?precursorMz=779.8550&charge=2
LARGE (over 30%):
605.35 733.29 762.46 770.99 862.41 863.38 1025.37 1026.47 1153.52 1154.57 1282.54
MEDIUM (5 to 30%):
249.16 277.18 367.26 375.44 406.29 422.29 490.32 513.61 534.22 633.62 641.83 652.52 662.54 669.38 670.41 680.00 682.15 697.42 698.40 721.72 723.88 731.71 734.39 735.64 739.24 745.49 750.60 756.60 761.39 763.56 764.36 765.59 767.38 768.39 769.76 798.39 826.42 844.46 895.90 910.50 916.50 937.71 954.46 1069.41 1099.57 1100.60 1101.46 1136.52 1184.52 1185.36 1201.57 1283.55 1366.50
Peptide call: LYEQYEQDDSIR
ID confidence: very strong, 99%
Runners-up: none found
Elemental formula: C67H99N17O26
Theoretical neutral mass: 1557.6947 Da
Explained intensity: 66%
Measured neutral mass: 1557.695 Da
Order not shown by the fragments: L1-Y2, S10-R12
Ions assigned:
y8 1025.37
y7 862.41
prec-H2O++ 770.99
y6 733.29
y9 1153.52
y10 1282.54
y7 13C 863.38
y5 605.35
y8 13C 1026.47
y9 13C 1154.57
y10++ 641.83
b5 697.42
y6 13C 734.39
y10 13C 1283.55
b3 406.29
y4 490.32
a2 249.16
b2 277.18
b6 826.42
b8 1069.41
b4 534.22
b9 1184.52
b5 13C 698.40
y6++ 367.26
y9-NH3 1136.52
b7 954.46
y7-H2O 844.46
b9 13C 1185.36
a5 669.38
a6 798.39

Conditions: Organisms in this study: Bathymodiolus thermophilus and Bathymodiolus azoricus. Sample details: material: gill tissue. The proteins were cleaved with trypsin. Expect fragment mass errors of up to 0.5 m/z.